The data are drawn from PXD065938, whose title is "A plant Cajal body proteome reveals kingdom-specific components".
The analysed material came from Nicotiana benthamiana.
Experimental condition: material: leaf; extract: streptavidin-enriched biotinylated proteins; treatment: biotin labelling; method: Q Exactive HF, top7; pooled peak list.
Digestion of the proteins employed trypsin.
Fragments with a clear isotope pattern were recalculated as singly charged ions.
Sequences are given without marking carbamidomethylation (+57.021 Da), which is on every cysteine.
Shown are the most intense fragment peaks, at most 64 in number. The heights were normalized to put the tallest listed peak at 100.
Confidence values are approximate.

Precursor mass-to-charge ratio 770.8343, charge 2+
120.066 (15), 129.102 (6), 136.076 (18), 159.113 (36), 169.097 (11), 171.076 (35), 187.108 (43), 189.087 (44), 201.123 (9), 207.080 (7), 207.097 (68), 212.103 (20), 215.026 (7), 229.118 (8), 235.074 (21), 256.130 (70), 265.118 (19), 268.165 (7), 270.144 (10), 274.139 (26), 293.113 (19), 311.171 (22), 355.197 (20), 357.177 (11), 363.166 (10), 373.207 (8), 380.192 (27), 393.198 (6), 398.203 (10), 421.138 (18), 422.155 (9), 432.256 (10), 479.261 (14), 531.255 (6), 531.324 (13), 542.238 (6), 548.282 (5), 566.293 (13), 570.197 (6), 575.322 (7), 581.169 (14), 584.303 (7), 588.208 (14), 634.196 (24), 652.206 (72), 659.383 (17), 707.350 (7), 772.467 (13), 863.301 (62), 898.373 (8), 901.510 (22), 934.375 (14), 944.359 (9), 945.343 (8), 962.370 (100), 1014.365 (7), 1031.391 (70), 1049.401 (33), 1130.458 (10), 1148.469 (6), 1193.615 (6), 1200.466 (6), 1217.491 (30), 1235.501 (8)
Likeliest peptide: M[+15.9949]SGECAPNVSVSVST 0.99
Modified residues: oxidation on M1
Theoretical neutral mass: 1539.6545 Da
Precursor mass error: -0.3 ppm
Share of listed intensity explained: 74%
From protein: Keratin, type II cytoskeletal 1 (KRT1, P04264)
Measured neutral mass: 1539.654 Da
Peptide ends: one end was not made by the enzyme
What each peak is:
120.066 15 y1
129.102 6 n/a
136.076 18 n/a
159.113 36 internal VS-CO
169.097 11 internal AP
171.076 35 b2-CH4SO
187.108 43 internal VS
189.087 44 y2-H2O
201.123 9 n/a
207.080 7 a2
207.097 68 y2
212.103 20 internal PN
215.026 7 n/a
229.118 8 n/a
235.074 21 b2
256.130 70 internal SVS-H2O
265.118 19 n/a
268.165 7 n/a
270.144 10 n/a
274.139 26 internal SVS
293.113 19 n/a
311.171 22 internal PNV
355.197 20 n/a
357.177 11 n/a
363.166 10 n/a
373.207 8 internal VSVS
380.192 27 n/a
393.198 6 y4
398.203 10 internal PNVS
421.138 18 b4
422.155 9 n/a
432.256 10 n/a
479.261 14 n/a
531.255 6 n/a
531.324 13 n/a
542.238 6 n/a
548.282 5 n/a
566.293 13 n/a
570.197 6 n/a
575.322 7 n/a
581.169 14 b5
584.303 7 internal PNVSVS
588.208 14 b6-CH4SO
634.196 24 b6-H2O
652.206 72 b6
659.383 17 n/a
707.350 7 n/a
772.467 13 n/a
863.301 62 b8
898.373 8 b9-CH4SO
901.510 22 n/a
934.375 14 a9
944.359 9 b9-H2O
945.343 8 b9-NH3
962.370 100 b9
1014.365 7 n/a
1031.391 70 b10-H2O
1049.401 33 b10
1130.458 10 b11-H2O
1148.469 6 b11
1193.615 6 n/a
1200.466 6 n/a
1217.491 30 b12-H2O
1235.501 8 b12